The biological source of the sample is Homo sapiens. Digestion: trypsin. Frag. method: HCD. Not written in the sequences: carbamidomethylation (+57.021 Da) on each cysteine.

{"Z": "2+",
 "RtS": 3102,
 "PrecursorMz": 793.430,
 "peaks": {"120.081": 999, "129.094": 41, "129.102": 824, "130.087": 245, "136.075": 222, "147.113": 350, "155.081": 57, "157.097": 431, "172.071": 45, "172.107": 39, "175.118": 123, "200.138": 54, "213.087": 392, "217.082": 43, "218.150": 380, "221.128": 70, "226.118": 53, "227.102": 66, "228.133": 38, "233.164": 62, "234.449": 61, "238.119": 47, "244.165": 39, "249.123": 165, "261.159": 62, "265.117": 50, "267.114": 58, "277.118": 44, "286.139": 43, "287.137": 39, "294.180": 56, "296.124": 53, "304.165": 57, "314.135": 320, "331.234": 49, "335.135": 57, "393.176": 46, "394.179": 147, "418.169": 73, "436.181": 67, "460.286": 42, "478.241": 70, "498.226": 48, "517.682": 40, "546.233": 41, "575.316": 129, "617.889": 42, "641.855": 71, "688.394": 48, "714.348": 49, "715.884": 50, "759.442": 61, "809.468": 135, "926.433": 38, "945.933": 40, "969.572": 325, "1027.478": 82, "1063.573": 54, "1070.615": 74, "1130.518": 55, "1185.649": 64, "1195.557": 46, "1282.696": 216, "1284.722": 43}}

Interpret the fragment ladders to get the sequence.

Precursor m/z 793.430, charge 2+, neutral mass 1584.845 Da.

Reading from the C-terminal end, the y series starts at water plus a proton (19.018):
y1 147.113: +128.095 = K
y ion 460.286: +313.173 = an unresolved gap
y ion 575.316: +115.030 = D
y ion 688.394: +113.078 = L/I
y ion 759.442: +71.048 = A
y ion 969.572: +210.130 = possibly L/I + P
y ion 1070.615: +101.043 = T
y ion 1185.649: +115.034 = D
y ion 1282.696: +97.047 = P
MH+ exceeds the last y ion by 303.16, corresponding to possibly F + R

Take a proton (1.007) as the start and read the b series from the N-terminus:
b ion 157.097: +156.090 = possibly R, or G + V
b ion 304.165: +147.068 = F
b ion 714.348: +410.183 = an unresolved gap

The complement of y 969.572 lies 97.06 from b 714.348: P
The complement of y 759.442 lies 113.07 from b 714.348: L/I

From these steps alone: [156.090]FPDTPLALD[313.173]K. L = Leu or Ile.

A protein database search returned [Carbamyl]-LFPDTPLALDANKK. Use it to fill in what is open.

[Carbamyl]-L weighs 156.090, for the gap of 156.090.
ANK weighs 313.175, for the gap of 313.173.
Total: 1584.851 Da calculated, 1584.845 Da from the precursor.

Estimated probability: 99%
Identified fragments:
- 147.113: y1
- 460.286: y4
- 575.316: y5
- 688.394: y6
- 759.442: y7
- 969.572: y9
- 1070.615: y10
- 1185.649: y11
- 1282.696: y12
- 641.855: y12++
- 157.097: b1
- 304.165: b2
- 714.348: b6
- 130.087: y1-NH3
- 129.102: a1
- 213.087: int(PD)
- 217.082: int(DT)
- 296.124: int(PDT-H2O)
- 314.135: int(PDT)
- 120.081: F immonium